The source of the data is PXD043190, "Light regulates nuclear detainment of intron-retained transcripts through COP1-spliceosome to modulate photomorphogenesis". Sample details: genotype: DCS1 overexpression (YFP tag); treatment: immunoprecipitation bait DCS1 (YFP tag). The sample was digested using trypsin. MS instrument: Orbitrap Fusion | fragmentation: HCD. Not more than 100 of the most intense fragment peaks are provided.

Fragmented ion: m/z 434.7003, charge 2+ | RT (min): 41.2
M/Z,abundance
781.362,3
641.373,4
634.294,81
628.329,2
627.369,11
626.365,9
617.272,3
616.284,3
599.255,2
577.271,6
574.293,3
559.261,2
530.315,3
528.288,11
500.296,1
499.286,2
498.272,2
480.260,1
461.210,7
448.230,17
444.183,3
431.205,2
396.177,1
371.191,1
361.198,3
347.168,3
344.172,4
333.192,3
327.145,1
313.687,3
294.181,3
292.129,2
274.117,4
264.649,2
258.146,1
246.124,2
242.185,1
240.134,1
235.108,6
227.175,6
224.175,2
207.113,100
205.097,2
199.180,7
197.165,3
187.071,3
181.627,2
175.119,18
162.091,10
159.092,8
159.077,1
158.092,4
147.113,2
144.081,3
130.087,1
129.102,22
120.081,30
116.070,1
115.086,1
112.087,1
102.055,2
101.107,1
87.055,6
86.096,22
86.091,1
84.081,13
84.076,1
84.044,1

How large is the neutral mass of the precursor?
867.386 Da. Working: subtract the proton mass 1.00728 from the m/z, then multiply by 2.

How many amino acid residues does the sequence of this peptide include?
It contains 7 residues.

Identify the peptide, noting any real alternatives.
1. SFGESWR: near certain, 99%

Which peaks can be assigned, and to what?
- a2, 207.113
- y5, 634.294
- imm(F), 120.081
- y1, 175.119
- y3, 448.230
- imm(W), 159.092
- y4, 577.271
- b2, 235.108
- b3-H2O, 274.117
- y2-NH3, 344.172
- y1-NH3, 158.092
- y5-H2O, 616.284
- y6, 781.362
- GE internal, 187.071
- y5-NH3, 617.272
- y2, 361.198
- y3-NH3, 431.205
- FG internal, 205.097
- b3, 292.129
- y4-H2O, 559.261
- imm(E), 102.055
- imm(E-H2O), 84.044
- GE-CO internal, 159.077
- imm(R-NH3), 112.087

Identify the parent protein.
VAMP-like protein YKT61 (YKT61, Q9ZRD6), residues 105 to 111; it is shared, with other genes numbering 1.

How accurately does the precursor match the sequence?
Expected m/z 434.7010; deviation -1.7 ppm.

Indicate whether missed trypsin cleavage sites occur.
None present.